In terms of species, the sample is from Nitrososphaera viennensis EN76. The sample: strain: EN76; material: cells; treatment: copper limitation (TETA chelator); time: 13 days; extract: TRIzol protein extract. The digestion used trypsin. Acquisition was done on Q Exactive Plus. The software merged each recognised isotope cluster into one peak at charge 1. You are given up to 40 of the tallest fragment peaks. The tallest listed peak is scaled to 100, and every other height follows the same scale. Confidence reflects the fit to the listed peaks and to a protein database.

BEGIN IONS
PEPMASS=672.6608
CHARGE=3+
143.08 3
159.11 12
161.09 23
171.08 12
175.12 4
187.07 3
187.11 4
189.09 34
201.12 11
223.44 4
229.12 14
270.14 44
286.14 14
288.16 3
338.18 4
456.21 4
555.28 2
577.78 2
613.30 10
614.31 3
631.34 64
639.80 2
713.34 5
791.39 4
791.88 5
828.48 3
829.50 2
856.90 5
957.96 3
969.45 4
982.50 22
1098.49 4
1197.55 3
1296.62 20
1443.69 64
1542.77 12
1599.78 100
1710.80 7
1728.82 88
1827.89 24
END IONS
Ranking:
- TSVEGVFAAGDVHDHRYR	99%
Mass error: -0.2 ppm
Matched intensity: 96%
Bonds covered: 13 of 17
Protein's organism: Nitrososphaera viennensis
Residues the ladder does not order: G10-D11, V12-D14, H15-R16
Peak identities: y1+ +R (175.12), y2+ +Y (338.18), y4+ +HR (631.34), y7+ +VHD (982.50), y9++ +GD (577.78), y10++ +A (613.30), y11+ +A (1296.62), y12+ +F (1443.69), y13+ +V (1542.77), y14+ +G (1599.78), y15+ +E (1728.82), y16+ +V (1827.89), y17++ +S (957.96), b2+ +TS (189.09), b3+ +V (288.16), b8+ (791.39), y4-NH3+ (614.31), y11-H2O++ (639.80), y12-H2O++ (713.34), y14-NH3++ (791.88), y15-H2O+ (1710.80), b2-H2O+ (171.08), b3-H2O+ (270.14), b5-H2O+ (456.21), b6-H2O+ (555.28), a2+ (161.09), int AA (143.08), int SV-CO (159.11), int EG (187.07), int SV (187.11), int VE-CO (201.12), int VE (229.12), int VEG (286.14)